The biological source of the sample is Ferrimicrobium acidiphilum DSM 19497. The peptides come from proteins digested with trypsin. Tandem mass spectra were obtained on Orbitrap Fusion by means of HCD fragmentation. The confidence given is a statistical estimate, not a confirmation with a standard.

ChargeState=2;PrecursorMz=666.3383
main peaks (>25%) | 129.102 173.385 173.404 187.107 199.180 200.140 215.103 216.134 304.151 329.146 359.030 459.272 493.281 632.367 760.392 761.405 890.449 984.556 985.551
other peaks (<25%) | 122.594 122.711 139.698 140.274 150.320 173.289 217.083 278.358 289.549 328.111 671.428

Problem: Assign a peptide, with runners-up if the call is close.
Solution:
  DVNIEEISKPTS - confident, 99%

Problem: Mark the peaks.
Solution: a(2) (187.107), b(2) (215.103), y(3) (304.151), b(3) (329.146), y(6) (632.367), y(7) (761.405), y(8) (890.449)

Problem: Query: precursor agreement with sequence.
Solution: The calculated value is m/z 666.3381, and the resulting error is +0.3 ppm.

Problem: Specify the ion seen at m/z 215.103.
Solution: The peak at m/z 215.103 is b(2): the first 2 residues (DV), charge 1+.